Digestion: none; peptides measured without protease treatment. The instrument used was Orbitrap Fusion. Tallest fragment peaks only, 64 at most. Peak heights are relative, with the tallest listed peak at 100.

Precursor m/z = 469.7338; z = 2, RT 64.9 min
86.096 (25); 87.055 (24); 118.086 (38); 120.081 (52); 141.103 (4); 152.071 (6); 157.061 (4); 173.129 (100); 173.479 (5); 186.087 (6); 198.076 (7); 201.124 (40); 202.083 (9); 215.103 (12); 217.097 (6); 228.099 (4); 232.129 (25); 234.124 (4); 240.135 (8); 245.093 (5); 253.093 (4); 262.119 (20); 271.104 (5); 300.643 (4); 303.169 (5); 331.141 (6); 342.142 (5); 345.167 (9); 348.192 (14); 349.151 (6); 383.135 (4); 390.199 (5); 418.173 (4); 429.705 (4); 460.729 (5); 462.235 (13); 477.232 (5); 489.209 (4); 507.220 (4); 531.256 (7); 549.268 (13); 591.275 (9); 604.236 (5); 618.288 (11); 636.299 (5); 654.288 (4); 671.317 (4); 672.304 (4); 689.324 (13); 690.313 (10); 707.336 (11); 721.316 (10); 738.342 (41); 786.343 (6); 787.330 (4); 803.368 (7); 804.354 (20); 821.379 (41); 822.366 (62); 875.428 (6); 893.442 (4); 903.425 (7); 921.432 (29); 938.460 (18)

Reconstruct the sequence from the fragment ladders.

Precursor: m/z 469.7338; charge: 2+; neutral mass: 937.453 Da.

y series from the C-terminal end, starting value H2O + H+ (19.018):
y1 118.086: +99.068 = V
y2 232.129: +114.043 = N
y3 303.169: +71.040 = A
y4 390.199: +87.030 = S
y5 477.232: +87.033 = S
y6 591.275: +114.043 = N
y7 738.342: +147.067 = F
Gap from the last y ion to MH+: 200.12 = possibly L/I + S, or T + V (order not shown)

b-ion ladder, read starting at the N-terminus, from a single proton (1.007):
b2 201.124: +200.117 = possibly L/I + S, or T + V (order not shown)
b3 348.192: +147.068 = F
b4 462.235: +114.043 = N
b5 549.268: +87.033 = S
b6 636.299: +87.031 = S
b7 707.336: +71.037 = A
b8 821.379: +114.043 = N
Subtract the last b ion from the whole peptide (MH+, less water): 99.07 = V

These steps get as far as [200.117 Da]FNSSANV, leaving the gaps open.

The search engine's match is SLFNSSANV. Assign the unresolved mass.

200.117 = SL (calculated 200.116)
The whole peptide comes to 937.451 Da, against 937.453 measured.

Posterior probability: 0.99
Fragment matches: 86.096 Imm-L/I | 87.055 Imm-N | 118.086 y1+ | 120.081 Imm-F | 173.129 a2+ | 186.087 internal-AN | 201.124 b2+ | 202.083 internal-NS | 215.103 y2-NH3+ | 232.129 y2+ | 234.124 internal-FN-CO | 262.119 internal-FN | 303.169 y3+ | 331.141 internal-FNS-H2O | 348.192 b3+ | 349.151 internal-FNS | 390.199 y4+ | 460.729 precursor-H2O++ | 462.235 b4+ | 477.232 y5+ | 531.256 b5-H2O+ | 549.268 b5+ | 591.275 y6+ | 618.288 b6-H2O+ | 636.299 b6+ | 689.324 b7-H2O+ | 690.313 b7-NH3+ | 707.336 b7+ | 721.316 y7-NH3+ | 738.342 y7+ | 803.368 b8-H2O+ | 804.354 b8-NH3+ | 821.379 b8+ | 938.460 precursor+